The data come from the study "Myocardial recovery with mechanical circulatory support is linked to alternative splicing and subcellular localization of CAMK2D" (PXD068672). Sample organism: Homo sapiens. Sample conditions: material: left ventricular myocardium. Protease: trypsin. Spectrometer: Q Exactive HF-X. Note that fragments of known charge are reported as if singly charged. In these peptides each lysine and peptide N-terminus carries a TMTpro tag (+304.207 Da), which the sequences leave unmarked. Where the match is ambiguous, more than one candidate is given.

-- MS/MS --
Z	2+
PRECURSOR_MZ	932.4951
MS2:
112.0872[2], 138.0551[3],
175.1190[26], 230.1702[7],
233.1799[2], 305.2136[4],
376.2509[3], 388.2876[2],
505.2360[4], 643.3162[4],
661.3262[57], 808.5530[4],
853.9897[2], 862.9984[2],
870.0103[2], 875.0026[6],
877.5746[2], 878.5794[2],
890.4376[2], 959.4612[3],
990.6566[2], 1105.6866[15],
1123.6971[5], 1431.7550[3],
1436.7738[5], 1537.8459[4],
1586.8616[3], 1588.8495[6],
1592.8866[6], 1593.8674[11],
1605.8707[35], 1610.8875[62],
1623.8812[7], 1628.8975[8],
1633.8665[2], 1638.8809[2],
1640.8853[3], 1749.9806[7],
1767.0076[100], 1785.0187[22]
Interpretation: AKS(+79.97)LDGVTNDR
Confidence in the match: 99%
Alternatives: nothing close
Mods: phosphorylation on S3
Molecular formula: C63[13C]14H133N18[15N]4O28P
Theoretical neutral mass: 1862.9748 Da
Error: +0.4 ppm
Intensity explained: 28%
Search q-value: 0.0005
From protein: 7-dehydrocholesterol reductase (DHCR7, Q9UBM7)
Residues: 12-22
Neutral mass: 1862.976 Da
Order taken from the database: S3-D5, G6-V7, T8-D10
Annotated peaks:
112.0872	imm R-NH3
175.1190	y1
305.2136	intact tag
376.2509	b1
505.2360	y4
643.3162	y6-H2O
661.3262	y6
808.5530	b2
877.5746	b3-H3PO4
878.5794	b3-H3PO4 iso1
990.6566	b4-H3PO4
1105.6866	b5-H3PO4